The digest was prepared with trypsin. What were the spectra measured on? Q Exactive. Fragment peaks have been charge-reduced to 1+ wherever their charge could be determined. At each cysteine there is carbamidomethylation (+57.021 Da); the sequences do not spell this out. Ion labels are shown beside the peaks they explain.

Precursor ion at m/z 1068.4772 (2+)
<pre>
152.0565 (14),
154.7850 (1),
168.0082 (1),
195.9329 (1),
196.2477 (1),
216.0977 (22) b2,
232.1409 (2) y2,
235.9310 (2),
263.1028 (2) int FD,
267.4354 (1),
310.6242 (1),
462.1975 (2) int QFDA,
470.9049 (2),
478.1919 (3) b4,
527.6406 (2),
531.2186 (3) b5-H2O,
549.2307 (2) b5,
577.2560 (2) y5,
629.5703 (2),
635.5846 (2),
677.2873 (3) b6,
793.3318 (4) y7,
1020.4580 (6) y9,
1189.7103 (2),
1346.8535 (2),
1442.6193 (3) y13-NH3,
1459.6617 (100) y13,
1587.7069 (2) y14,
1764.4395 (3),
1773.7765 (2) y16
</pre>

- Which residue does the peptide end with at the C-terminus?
  That is arginine (R).

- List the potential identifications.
  - SQFDAQPENVNISEESEGR (99%)

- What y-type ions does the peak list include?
  y2, y5, y7, y9, y13, y14 and y16.

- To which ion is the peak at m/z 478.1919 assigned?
  m/z 478.1919: b4, the first 4 residues (SQFD), charge 1+.

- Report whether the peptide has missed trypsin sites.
  No.

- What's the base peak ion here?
  Ion y13 is the peak at m/z 1459.6617: the last 13 residues (PENVNISEESEGR), charge 1+.